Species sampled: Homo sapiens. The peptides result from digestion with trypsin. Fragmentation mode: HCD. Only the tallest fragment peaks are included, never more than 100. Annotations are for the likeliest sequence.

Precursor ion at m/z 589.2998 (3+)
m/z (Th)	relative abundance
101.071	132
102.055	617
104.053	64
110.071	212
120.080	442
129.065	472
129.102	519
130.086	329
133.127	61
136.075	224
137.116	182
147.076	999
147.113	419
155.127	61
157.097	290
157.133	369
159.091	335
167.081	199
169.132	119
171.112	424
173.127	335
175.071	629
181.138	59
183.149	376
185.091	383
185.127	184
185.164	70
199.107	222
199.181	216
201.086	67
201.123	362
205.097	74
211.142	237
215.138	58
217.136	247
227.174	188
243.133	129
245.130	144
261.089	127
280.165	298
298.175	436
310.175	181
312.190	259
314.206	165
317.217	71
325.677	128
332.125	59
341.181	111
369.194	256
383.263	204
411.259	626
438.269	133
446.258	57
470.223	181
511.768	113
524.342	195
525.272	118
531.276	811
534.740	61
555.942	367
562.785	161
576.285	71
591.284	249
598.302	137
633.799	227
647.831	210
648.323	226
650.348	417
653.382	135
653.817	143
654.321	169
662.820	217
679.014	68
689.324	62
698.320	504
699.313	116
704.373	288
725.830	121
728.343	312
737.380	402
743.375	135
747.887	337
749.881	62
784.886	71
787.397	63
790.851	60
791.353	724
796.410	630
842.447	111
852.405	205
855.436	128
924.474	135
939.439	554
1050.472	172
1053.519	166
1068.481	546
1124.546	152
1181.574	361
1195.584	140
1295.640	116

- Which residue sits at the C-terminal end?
  K, lysine.

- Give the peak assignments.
  y1 = 147.113, y2 = 310.175, y3 = 438.269, y5 = 650.348, y5^2 = 325.677, y6 = 737.380, y6^2 = 369.194, y7 = 852.405, y8 = 939.439, y8^2 = 470.223, y9 = 1068.481, y9^2 = 534.740, y10 = 1181.574, y10^2 = 591.284, y11^2 = 647.831, y12^2 = 704.373, y13^2 = 747.887, y14^2 = 796.410, y14^3 = 531.276, b2 = 175.071, y1-H2O = 129.102, y1-NH3 = 130.086, y9-H2O = 1050.472, b12-H2O = 1195.584, a2 = 147.076, int. PSL-H2O = 280.165, int. PSL = 298.175, int. SLL = 314.206, int. PDK = 341.181, int. PSLL = 411.259, int. PSLLI = 524.342, int. PSLLIE = 653.382, imm E = 102.055, imm Y = 136.075

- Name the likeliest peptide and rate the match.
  {"SSPSLLIESDSPDKYK": "confident, 99%"}